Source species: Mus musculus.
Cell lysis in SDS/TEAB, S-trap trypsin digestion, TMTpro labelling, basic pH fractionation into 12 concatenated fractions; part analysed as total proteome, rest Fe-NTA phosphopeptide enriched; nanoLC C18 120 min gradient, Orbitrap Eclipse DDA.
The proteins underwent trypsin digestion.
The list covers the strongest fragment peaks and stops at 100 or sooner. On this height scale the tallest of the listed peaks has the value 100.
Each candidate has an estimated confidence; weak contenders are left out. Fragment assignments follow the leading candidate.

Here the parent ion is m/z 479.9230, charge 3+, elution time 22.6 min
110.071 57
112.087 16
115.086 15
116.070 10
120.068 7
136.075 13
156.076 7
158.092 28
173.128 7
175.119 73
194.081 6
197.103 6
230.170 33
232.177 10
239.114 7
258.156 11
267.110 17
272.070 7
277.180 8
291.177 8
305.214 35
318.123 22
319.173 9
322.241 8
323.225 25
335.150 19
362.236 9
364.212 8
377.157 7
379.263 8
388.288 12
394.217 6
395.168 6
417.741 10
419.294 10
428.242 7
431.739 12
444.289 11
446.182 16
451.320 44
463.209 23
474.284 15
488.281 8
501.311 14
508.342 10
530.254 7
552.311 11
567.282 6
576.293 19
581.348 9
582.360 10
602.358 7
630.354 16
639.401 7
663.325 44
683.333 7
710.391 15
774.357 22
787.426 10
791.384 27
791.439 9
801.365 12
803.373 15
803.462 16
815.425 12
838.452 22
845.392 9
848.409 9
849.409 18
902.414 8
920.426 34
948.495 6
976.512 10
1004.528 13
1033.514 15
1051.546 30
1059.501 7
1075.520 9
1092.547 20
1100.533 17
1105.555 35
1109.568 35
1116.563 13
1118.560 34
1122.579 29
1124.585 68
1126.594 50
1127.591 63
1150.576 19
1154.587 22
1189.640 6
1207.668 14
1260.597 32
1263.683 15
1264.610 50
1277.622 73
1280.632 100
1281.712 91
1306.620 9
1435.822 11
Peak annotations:
175.119,y1+ +R
335.150,y2+ +C[+57.0215]
463.209,y3+ +Q
576.293,y4+ +L
663.325,y5+ +S
791.384,y6+ +Q
920.426,y7+ +E
362.236,b1+ +[+304.2071]-G
431.739,b5++
488.281,b6++ +L
552.311,b7++ +Q
158.092,y1-NH3+
318.123,y2-NH3+
446.182,y3-NH3+
774.357,y6-NH3+
902.414,y7-H2O+
1059.501,y8-NH3+
530.254,y8-NH3++
501.311,b2-NH3+
630.354,b3-NH3+
112.087,imm(R-NH3)
305.214,cleaved tag
Sequence: [+304.2071]-GREQSLQC[+57.0215]R
How sure: 99%
PTMs: a TMTpro tag on the N-terminus and carbamidomethylation on C8 | Molecular formula: C51[13C]7H101N19[15N]2O19S | From protein: Urokinase plasminogen activator surface receptor (Plaur, P35456) | Residues: 132-140 | Species: Mus musculus | Neutral mass: 1436.747 Da